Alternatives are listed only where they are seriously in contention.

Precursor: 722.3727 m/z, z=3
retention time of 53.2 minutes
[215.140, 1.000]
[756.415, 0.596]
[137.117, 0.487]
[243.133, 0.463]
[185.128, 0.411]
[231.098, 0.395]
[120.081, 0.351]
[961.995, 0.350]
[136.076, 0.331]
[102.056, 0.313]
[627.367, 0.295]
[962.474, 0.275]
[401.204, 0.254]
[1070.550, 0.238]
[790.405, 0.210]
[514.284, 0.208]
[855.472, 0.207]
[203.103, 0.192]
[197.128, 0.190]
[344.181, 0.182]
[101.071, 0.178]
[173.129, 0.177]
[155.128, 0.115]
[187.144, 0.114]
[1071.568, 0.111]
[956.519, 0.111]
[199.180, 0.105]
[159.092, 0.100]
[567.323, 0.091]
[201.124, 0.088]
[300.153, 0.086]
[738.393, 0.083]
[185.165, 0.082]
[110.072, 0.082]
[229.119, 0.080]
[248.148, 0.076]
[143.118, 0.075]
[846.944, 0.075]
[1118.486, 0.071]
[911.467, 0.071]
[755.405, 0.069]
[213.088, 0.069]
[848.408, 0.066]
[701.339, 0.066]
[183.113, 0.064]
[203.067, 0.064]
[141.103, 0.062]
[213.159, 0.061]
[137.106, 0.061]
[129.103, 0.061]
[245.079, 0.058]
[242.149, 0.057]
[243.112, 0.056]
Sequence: LETELDEEK[Label:13C(6)15N(2)]NTVELLTDR[Label:13C(6)15N(4)], probability 0.99
Chemical formula: C78[13C]12H151N17[15N]6O37 | Monoisotopic mass: 2164.0866 Da | Share of listed intensity explained: 63% | Protein: Cingulin (CGN, Q9P2M7) | Residues: 974-991 | Neutral mass: 2164.096 Da | Order not fixed by the main ion series: L1-E2, E7-N10
Fragment assignments: [(185.13, "y1 +R[Label:13C(6)15N(4)]"), (300.15, "y2 +D"), (401.20, "y3 +T"), (514.28, "y4 +L"), (627.37, "y5 +L"), (756.42, "y6 +E"), (855.47, "y7 +V"), (956.52, "y8 +T"), (790.41, "y13++"), (846.94, "y14++ +L"), (911.47, "y15++ +E"), (962.00, "y16++ +T"), (243.13, "b2 +LE"), (344.18, "b3 +T"), (701.34, "b6 +ELD"), (738.39, "y6-H2O"), (215.14, "a2"), (173.13, "int(TV-CO)"), (183.11, "int(TV-H2O)"), (201.12, "int(TV)"), (203.10, "int(ET-CO)"), (213.09, "int(ET-H2O)"), (229.12, "int(LD)"), (231.10, "int(ET)"), (245.08, "int(DE)"), (102.06, "immonium E")]

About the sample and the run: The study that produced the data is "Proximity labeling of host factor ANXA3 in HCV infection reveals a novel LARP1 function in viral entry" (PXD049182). Conditions of this sample: organism: Homo sapiens; hepatitis C virus; strain: Huh7.5; material: cell lysate streptavidin pull-down; extract: biotinylated proteins, streptavidin enrichment, in-gel trypsin digest. Protease: trypsin. Precursors were fragmented using HCD; instrument: Q Exactive.